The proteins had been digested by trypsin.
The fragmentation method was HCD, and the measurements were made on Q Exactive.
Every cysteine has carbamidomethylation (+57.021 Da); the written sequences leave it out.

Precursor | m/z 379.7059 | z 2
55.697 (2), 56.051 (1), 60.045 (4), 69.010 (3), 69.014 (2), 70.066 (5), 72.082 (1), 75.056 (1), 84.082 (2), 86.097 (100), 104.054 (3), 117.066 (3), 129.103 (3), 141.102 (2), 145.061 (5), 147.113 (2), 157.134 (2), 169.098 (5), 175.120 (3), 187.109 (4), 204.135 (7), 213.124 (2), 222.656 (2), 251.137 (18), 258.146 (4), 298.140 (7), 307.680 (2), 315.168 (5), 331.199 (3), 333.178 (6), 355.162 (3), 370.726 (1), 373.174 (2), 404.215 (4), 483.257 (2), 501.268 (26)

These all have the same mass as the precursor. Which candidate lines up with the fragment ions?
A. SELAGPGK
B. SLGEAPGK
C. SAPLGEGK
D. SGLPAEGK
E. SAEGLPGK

D, i.e. SGLPAEGK.

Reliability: confident, 99%
Ions assigned: a1 (60.045) | imm P (70.066) | imm K-NH3 (84.082) | imm L/I (86.097) | a2 (117.066) | y1-H2O (129.103) | int. PA-CO (141.102) | b2 (145.061) | y1 (147.113) | int. PA (169.098) | y2-NH3 (187.109) | y2 (204.135) | y5++ (251.137) | b3 (258.146) | int. PAE (298.140) | y6++ (307.680) | y3-H2O (315.168) | y3 (333.178) | int. PAEG (355.162) | y4 (404.215) | y5-H2O (483.257) | y5 (501.268)